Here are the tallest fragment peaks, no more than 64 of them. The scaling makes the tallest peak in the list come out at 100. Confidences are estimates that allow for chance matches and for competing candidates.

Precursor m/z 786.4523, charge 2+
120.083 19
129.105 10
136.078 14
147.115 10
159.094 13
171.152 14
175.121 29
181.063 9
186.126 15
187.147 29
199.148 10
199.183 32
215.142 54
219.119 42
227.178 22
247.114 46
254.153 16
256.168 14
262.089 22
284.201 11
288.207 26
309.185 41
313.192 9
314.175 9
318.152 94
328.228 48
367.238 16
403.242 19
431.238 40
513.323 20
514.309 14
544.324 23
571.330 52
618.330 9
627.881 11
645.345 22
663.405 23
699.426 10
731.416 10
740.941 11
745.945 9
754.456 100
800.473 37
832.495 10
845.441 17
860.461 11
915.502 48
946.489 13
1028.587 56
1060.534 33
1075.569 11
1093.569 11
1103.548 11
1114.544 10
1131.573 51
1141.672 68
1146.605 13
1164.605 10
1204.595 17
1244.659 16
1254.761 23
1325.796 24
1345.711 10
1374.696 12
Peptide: M[Oxidation]VAILLDTKGPEIR
Certainty: 99%
Mods: oxidation on M1
Calculated mass: 1570.8753 Da
Precursor error: +9.4 ppm
Matched intensity: 57%
Cleavages seen: 11 of 13
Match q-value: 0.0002
Order taken from the database: M1-V2, P11-E12
Fragment annotation: 175.121 y1, 288.207 y2, 514.309 y4, 571.330 y5, 699.426 y6, 800.473 y7, 915.502 y8, 1028.587 y9, 1141.672 y10, 1254.761 y11, 627.881 y11^2, 1325.796 y12, 663.405 y12^2, 247.114 b2, 318.152 b3, 431.238 b4, 544.324 b5, 254.153 b3-CH4SO, 367.238 b4-CH4SO, 219.119 a2, 403.242 a4, 754.456 precursor-CH4SO^2, 186.126 int. KG, 199.183 int. IL-CO, 227.178 int. IL, 284.201 int. VAI
Probably co-isolated: VVGLTNEELSDLQR (2+, m/z 786.92): 199.148 b2, 256.168 b3, 618.330 y5, 731.416 y6, 860.461 y7, 1103.548 y9, 1204.595 y10, 1374.696 y12

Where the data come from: The sample: material: bacterial cells; medium: meat simulation medium; time: exponential growth phase. Digestion: trypsin. Which instrument and fragmentation? Q Exactive HF-X and HCD.